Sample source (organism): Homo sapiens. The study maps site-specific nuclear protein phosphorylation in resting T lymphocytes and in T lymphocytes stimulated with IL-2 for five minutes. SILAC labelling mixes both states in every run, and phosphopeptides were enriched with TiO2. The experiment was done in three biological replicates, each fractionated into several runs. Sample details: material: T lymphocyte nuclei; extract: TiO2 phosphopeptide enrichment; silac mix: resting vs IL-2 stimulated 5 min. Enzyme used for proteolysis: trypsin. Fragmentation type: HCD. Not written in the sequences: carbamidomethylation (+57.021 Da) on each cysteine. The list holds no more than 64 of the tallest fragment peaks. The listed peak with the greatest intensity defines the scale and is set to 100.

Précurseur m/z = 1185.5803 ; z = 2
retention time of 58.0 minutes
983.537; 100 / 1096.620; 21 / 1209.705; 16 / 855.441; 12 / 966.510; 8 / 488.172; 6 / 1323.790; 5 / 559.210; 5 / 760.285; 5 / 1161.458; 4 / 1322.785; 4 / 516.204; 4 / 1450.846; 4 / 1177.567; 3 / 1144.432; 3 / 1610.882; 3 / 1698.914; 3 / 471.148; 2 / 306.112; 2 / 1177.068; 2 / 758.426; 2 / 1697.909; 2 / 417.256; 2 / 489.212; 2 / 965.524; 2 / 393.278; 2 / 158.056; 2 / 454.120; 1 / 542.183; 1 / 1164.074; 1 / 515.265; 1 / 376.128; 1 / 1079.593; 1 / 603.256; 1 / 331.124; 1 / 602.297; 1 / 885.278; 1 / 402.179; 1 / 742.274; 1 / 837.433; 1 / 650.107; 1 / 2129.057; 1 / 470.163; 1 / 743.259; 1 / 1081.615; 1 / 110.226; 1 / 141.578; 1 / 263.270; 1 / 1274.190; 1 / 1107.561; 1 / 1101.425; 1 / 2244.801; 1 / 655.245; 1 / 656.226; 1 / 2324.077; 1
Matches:
  [+43.0058]-NTNDANSCQIIIPQNQVNRK	99%
Formula: C95H160N34O35S
Calculated mass: 2369.1506 Da
Error: -1.9 ppm
Backbone bonds with an ion: 12 of 19
Order not fixed by the main ion series: T2-D4, P13-Q14, N15-V17, N18-K20
Fragment annotation: 417.256 is y3; 758.426 is y6; 983.537 is y8; 1096.620 is y9; 1209.705 is y10; 1322.785 is y11; 1450.846 is y12; 1610.882 is y13; 1697.909 is y14; 158.056 is b1; 488.172 is b4; 559.210 is b5; 760.285 is b7; 1161.458 is b10; 966.510 is y8-NH3; 1079.593 is y9-NH3; 470.163 is b4-H2O; 471.148 is b4-NH3; 542.183 is b5-NH3; 655.245 is b6-H2O; 656.226 is b6-NH3; 742.274 is b7-H2O; 743.259 is b7-NH3; 1144.432 is b10-NH3; 1177.068 is prec-NH3++; 331.124 is internal-TND; 376.128 is internal-SCQ; 402.179 is internal-CQI; 489.212 is internal-SCQI; 515.265 is internal-CQII; 1177.567 is prec-NH3++ 13C; 1323.790 is y11 13C; 1698.914 is y14 13C